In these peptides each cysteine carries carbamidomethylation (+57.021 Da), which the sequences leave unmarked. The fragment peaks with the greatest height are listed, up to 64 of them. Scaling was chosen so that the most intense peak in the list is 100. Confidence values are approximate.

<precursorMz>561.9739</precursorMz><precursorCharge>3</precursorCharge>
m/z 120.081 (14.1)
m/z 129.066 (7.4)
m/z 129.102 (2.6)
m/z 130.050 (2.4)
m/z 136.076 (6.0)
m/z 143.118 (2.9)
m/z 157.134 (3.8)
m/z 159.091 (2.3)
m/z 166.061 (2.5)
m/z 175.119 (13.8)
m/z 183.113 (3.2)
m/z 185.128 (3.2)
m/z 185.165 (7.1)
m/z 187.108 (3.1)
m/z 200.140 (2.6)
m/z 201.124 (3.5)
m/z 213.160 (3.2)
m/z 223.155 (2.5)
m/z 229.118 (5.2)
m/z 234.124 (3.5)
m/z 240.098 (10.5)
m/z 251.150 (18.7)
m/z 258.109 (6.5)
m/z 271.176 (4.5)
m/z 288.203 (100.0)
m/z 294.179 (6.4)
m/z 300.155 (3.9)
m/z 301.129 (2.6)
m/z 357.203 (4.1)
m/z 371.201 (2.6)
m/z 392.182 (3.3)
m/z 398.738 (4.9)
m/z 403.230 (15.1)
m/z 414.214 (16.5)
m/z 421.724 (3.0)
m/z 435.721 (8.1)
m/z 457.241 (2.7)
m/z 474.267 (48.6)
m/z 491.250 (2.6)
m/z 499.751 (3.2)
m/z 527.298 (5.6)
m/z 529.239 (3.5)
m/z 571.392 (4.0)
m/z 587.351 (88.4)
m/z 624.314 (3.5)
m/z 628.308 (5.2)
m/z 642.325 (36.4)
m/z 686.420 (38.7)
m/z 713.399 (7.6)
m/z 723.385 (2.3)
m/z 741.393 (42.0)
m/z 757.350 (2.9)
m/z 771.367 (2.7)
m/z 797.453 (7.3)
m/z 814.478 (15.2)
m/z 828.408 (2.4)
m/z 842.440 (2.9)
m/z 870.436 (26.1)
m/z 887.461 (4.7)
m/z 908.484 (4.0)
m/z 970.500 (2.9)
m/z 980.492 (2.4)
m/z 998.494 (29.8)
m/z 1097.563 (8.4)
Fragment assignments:
- 175.119: y1
- 288.203: y2
- 403.230: y3
- 474.267: y4
- 587.351: y5
- 294.179: y5^2+
- 686.420: y6
- 814.478: y7
- 251.150: b2
- 414.214: b3
- 527.298: b4
- 642.325: b5
- 741.393: b6
- 371.201: b6^2+
- 870.436: b7
- 435.721: b7^2+
- 998.494: b8
- 499.751: b8^2+
- 1097.563: b9
- 271.176: y2-NH3
- 457.241: y4-NH3
- 797.453: y7-NH3
- 398.738: y7-H2O^2+
- 624.314: b5-H2O
- 723.385: b6-H2O
- 980.492: b8-H2O
- 223.155: a2
- 713.399: a6
- 842.440: a7
- 970.500: a8
- 157.134: int(IA-CO)
- 185.128: int(IA)
- 185.165: int(VI-CO)
- 201.124: int(LD-CO)
- 213.160: int(VI)
- 229.118: int(LD)
- 240.098: int(EQ-H2O)
- 258.109: int(EQ)
- 300.155: int(IAD)
- 301.129: int(HY)
- 392.182: int(YLD)
- 491.250: int(YLDV)
- 529.239: int(HYLD)
- 136.076: immonium Y
Interpretation: LHYLDVEQVIADLR, probability 99%
Molecular formula: C76H122N20O23 | Calculated mass: 1682.8992 Da | Mass error: +0.4 ppm | Share of listed intensity explained: 89% | Bond coverage: 12 of 13 | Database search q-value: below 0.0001 | From protein: Corrinoid adenosyltransferase (btuR, Q0K7H6) | Organism: Cupriavidus necator

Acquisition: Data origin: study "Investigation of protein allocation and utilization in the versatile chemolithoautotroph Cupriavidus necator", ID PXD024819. Taxonomy: Cupriavidus necator H16. Peptides were generated by digestion with trypsin. MS instrument: Q Exactive HF | fragmentation: HCD.